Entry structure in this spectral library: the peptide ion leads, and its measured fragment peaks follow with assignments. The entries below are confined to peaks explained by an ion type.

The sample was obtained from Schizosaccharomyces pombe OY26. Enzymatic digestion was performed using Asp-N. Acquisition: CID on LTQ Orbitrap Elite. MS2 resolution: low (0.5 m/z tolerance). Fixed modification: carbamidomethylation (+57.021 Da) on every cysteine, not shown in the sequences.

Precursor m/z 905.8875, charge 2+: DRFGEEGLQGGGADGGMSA
[272.25,0.03] b2 | [422.16,0.03] y5 | [448.20,0.03] a4 | [519.15,0.03] y6-H2O | [537.13,0.04] y6 |
[605.29,0.14] b5 | [606.30,0.03] b5 isotope | [665.22,0.04] y8 | [706.21,0.03] a6 | [722.22,0.07] y9 |
[734.27,0.26] b6 | [761.32,0.14] y10-H2O or y17-H2O^2 | [779.31,0.42] y10 | [780.25,0.05] y10 isotope | [791.28,0.15] b7 |
[792.44,0.04] b7 isotope | [817.96,0.22] b17^2 | [861.53,0.26] b18^2 | [876.38,0.28] a8 | [1014.37,0.05] b9-H2O |
[1020.33,0.05] y12 | [1032.45,1.00] b9 | [1033.47,0.27] b9 isotope | [1077.35,0.12] y13 | [1078.44,0.04] y13 isotope |
[1089.50,0.19] b10 | [1090.51,0.06] b10 isotope | [1146.47,0.13] b11 | [1147.60,0.05] b11 isotope | [1203.47,0.07] b12 |
[1206.46,0.08] y14 | [1207.48,0.03] y14 isotope | [1274.54,0.14] b13 | [1275.45,0.07] b13 isotope | [1389.59,0.22] b14 |
[1390.57,0.08] b14 isotope | [1392.55,0.03] y16 | [1446.58,0.03] b15 | [1447.78,0.03] b15 isotope | [1503.63,0.07] b16 |
[1504.57,0.04] b16 isotope | [1539.65,0.05] y17 | [1540.74,0.04] y17 isotope | [1634.69,0.03] b17
Reliability: 99%

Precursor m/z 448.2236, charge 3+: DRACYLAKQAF
[166.00,0.10] y1 | [333.51,0.11] b5^2 | [343.03,0.23] b3 | [365.29,0.03] y3 | [390.15,0.39] b6^2 |
[420.87,0.13] y7^2 | [493.33,0.14] y4 | [503.30,0.14] b4 | [504.39,0.06] b4 isotope | [553.87,0.12] b9^2 |
[564.28,0.57] y5 | [565.28,0.08] y5 isotope | [589.33,1.00] b10^2 | [666.22,0.26] b5 | [677.37,0.07] y6 |
[779.33,0.05] b6 | [850.28,0.06] b7
Reliability: 99%